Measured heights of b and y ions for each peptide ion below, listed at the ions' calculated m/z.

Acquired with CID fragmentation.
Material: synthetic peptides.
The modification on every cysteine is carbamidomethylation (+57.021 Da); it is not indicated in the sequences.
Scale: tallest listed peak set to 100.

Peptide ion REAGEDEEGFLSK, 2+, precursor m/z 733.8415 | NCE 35
658.279 / 100.0 b_6
1233.538 / 98.0 b_11
1120.454 / 90.0 b_10
916.364 / 62.0 b_8
809.404 / 58.0 y_7
973.386 / 56.0 b_9
551.319 / 46.0 y_5
787.322 / 33.0 b_7
1320.570 / 33.0 b_12
680.361 / 25.0 y_6
234.145 / 20.0 y_2
543.252 / 20.0 b_5
347.229 / 19.0 y_3
924.431 / 15.0 y_8
560.731 / 12.0 b_10++
660.789 / 11.0 b_12++
487.197 / 7.0 b_9++
1181.532 / 7.0 y_11
494.297 / 6.0 y_4
1310.575 / 6.0 y_12
286.151 / 4.0 b_2
329.643 / 4.0 b_6++
617.273 / 4.0 b_11++
357.188 / 3.0 b_3
405.206 / 3.0 y_7++
414.210 / 3.0 b_4
1110.495 / 3.0 y_10
458.686 / 2.0 b_8++

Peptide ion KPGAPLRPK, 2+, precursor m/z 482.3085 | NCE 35
418.261 / 100.0 y_8++
610.404 / 31.0 y_5
835.515 / 23.0 y_8
738.462 / 19.0 y_7
226.155 / 17.0 b_2
409.256 / 17.0 b_8++
354.214 / 11.0 b_4
451.266 / 5.0 b_5
369.735 / 4.0 y_7++
400.267 / 4.0 y_3
681.441 / 4.0 y_6
720.452 / 4.0 b_7
147.113 / 3.0 y_1
244.166 / 3.0 y_2
360.729 / 3.0 b_7++
564.350 / 3.0 b_6
305.705 / 2.0 y_5++
513.351 / 2.0 y_4
283.176 / 1.0 b_3
341.224 / 1.0 y_6++
817.504 / 1.0 b_8

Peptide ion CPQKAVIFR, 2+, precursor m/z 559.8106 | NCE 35
605.377 / 100.0 y_5
733.472 / 49.0 y_6
534.340 / 48.0 y_4
479.795 / 45.0 y_8++
435.271 / 37.0 y_3
861.531 / 35.0 y_7
386.149 / 27.0 b_3
322.187 / 22.0 y_2
514.244 / 22.0 b_4
431.269 / 16.0 y_7++
684.350 / 16.0 b_6
175.119 / 12.0 y_1
258.091 / 12.0 b_2
944.502 / 12.0 b_8
797.434 / 10.0 b_7
585.281 / 9.0 b_5
472.755 / 6.0 b_8++
257.626 / 4.0 b_4++
293.144 / 2.0 b_5++
342.679 / 2.0 b_6++
399.221 / 2.0 b_7++
958.583 / 2.0 y_8
367.240 / 1.0 y_6++

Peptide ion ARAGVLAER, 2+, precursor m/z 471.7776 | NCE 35
768.436 / 100.0 b_8
175.119 / 67.0 y_1
715.410 / 64.0 y_7
639.394 / 30.0 b_7
644.373 / 26.0 y_6
455.272 / 24.0 b_5
568.357 / 24.0 b_6
488.283 / 22.0 y_4
228.146 / 15.0 b_2
375.199 / 12.0 y_3
436.259 / 6.0 y_8++
587.351 / 6.0 y_5
299.183 / 5.0 b_3
358.208 / 5.0 y_7++
304.162 / 4.0 y_2
356.204 / 2.0 b_4
384.722 / 2.0 b_8++
322.690 / 1.0 y_6++

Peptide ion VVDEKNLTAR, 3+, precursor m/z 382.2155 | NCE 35
473.751 / 100.0 y_8++
523.285 / 15.0 y_9++
199.144 / 11.0 b_2
416.238 / 7.0 y_7++
347.204 / 3.0 y_3
246.156 / 1.0 y_2
314.171 / 1.0 b_3

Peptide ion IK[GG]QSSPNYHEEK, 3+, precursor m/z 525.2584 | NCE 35
458.712 / 100.0 y_7++
649.810 / 72.0 b_10++
516.759 / 40.0 b_8++
730.842 / 35.0 y_11++
658.352 / 34.0 b_5
609.773 / 25.0 y_10++
714.331 / 23.0 b_11++
271.632 / 22.0 y_4++
276.155 / 22.0 y_2
542.257 / 21.0 y_4
916.416 / 20.0 y_7
705.320 / 19.0 y_5
356.229 / 17.0 b_2
484.288 / 16.0 b_3
502.228 / 13.0 y_8++
545.744 / 13.0 y_9++
571.320 / 11.0 b_4
819.363 / 9.0 y_6
585.289 / 8.0 b_9++
242.648 / 7.0 b_3++
405.198 / 7.0 y_3
353.164 / 5.0 y_5++
410.185 / 4.0 y_6++
435.227 / 4.0 b_7++
869.448 / 4.0 b_7
378.206 / 3.0 b_6++
1003.448 / 2.0 y_8
286.164 / 1.0 b_4++

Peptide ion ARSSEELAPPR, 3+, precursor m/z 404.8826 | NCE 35
422.712 / 100.0 b_8++
369.224 / 60.0 y_3
387.193 / 29.0 b_7++
440.262 / 17.0 y_4
185.116 / 7.0 y_3++
220.634 / 7.0 y_4++
660.295 / 6.0 b_6
277.176 / 5.0 y_5++
773.379 / 5.0 b_7
330.651 / 4.0 b_6++
272.172 / 3.0 y_2
553.346 / 3.0 y_5
531.252 / 2.0 b_5
844.416 / 2.0 b_8
175.119 / 1.0 y_1
341.698 / 1.0 y_6++